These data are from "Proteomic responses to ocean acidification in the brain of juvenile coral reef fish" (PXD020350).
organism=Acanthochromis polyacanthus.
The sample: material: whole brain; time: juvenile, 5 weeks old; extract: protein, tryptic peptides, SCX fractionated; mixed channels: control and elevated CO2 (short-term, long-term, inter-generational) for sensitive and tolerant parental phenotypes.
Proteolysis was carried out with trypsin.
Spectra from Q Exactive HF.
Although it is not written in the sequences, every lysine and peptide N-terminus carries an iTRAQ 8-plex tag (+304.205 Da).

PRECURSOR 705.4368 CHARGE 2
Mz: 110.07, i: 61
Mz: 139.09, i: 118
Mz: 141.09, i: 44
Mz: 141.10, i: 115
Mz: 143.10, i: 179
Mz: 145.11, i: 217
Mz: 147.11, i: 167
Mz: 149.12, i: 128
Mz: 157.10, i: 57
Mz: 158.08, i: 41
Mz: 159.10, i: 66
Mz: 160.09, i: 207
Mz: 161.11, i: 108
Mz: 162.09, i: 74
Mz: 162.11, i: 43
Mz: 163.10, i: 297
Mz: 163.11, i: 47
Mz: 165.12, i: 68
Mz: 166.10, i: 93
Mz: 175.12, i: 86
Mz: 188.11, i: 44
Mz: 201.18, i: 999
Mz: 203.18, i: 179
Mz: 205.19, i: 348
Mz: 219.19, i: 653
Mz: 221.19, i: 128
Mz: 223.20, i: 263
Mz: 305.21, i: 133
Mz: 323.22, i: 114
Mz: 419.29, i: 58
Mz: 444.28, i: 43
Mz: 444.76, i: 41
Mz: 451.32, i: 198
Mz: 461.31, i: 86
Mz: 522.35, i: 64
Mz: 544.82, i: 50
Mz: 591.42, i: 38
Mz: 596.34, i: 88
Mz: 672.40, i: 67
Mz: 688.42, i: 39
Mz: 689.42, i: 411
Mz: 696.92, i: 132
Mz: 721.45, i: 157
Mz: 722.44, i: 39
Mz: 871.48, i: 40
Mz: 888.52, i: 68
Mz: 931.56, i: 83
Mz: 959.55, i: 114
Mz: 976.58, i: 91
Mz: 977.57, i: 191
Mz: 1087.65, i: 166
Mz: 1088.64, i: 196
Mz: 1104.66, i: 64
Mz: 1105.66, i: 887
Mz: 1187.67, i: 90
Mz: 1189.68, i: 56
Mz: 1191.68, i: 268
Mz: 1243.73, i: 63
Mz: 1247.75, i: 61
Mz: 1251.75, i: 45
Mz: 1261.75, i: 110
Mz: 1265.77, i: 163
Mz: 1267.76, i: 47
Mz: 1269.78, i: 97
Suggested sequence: RLDAQAK
P(correct): 90%
PTMs: only the fixed ones
Error: -1.5 ppm
Intensity explained: 16%
Backbone bonds with an ion: 4 of 6
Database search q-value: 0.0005
Source protein: Apolipoprotein A-I-1-like (A0A3Q1F658)
Protein positions: 181-187
Organism: Acanthochromis polyacanthus
Measured neutral mass: 1408.859 Da
Residues the ladder does not order: L2-D3, A4-Q5
Fragment assignments:
Mz: 110.07, i: 61, id: none
Mz: 139.09, i: 118, id: none
Mz: 141.09, i: 44, id: none
Mz: 141.10, i: 115, id: none
Mz: 143.10, i: 179, id: none
Mz: 145.11, i: 217, id: none
Mz: 147.11, i: 167, id: none
Mz: 149.12, i: 128, id: none
Mz: 157.10, i: 57, id: none
Mz: 158.08, i: 41, id: none
Mz: 159.10, i: 66, id: none
Mz: 160.09, i: 207, id: none
Mz: 161.11, i: 108, id: none
Mz: 162.09, i: 74, id: none
Mz: 162.11, i: 43, id: none
Mz: 163.10, i: 297, id: none
Mz: 163.11, i: 47, id: none
Mz: 165.12, i: 68, id: none
Mz: 166.10, i: 93, id: none
Mz: 175.12, i: 86, id: none
Mz: 188.11, i: 44, id: none
Mz: 201.18, i: 999, id: none
Mz: 203.18, i: 179, id: none
Mz: 205.19, i: 348, id: none
Mz: 219.19, i: 653, id: none
Mz: 221.19, i: 128, id: none
Mz: 223.20, i: 263, id: none
Mz: 305.21, i: 133, id: whole tag
Mz: 323.22, i: 114, id: none
Mz: 419.29, i: 58, id: none
Mz: 444.28, i: 43, id: none
Mz: 444.76, i: 41, id: b5++
Mz: 451.32, i: 198, id: y1
Mz: 461.31, i: 86, id: b1
Mz: 522.35, i: 64, id: y2
Mz: 544.82, i: 50, id: none
Mz: 591.42, i: 38, id: none
Mz: 596.34, i: 88, id: none
Mz: 672.40, i: 67, id: b3-NH3
Mz: 688.42, i: 39, id: none
Mz: 689.42, i: 411, id: b3
Mz: 696.92, i: 132, id: parent-NH3++
Mz: 721.45, i: 157, id: y4
Mz: 722.44, i: 39, id: none
Mz: 871.48, i: 40, id: none
Mz: 888.52, i: 68, id: b5
Mz: 931.56, i: 83, id: y6-H2O
Mz: 959.55, i: 114, id: b6
Mz: 976.58, i: 91, id: none
Mz: 977.57, i: 191, id: none
Mz: 1087.65, i: 166, id: none
Mz: 1088.64, i: 196, id: none
Mz: 1104.66, i: 64, id: none
Mz: 1105.66, i: 887, id: none
Mz: 1187.67, i: 90, id: none
Mz: 1189.68, i: 56, id: none
Mz: 1191.68, i: 268, id: none
Mz: 1243.73, i: 63, id: none
Mz: 1247.75, i: 61, id: none
Mz: 1251.75, i: 45, id: none
Mz: 1261.75, i: 110, id: none
Mz: 1265.77, i: 163, id: none
Mz: 1267.76, i: 47, id: none
Mz: 1269.78, i: 97, id: none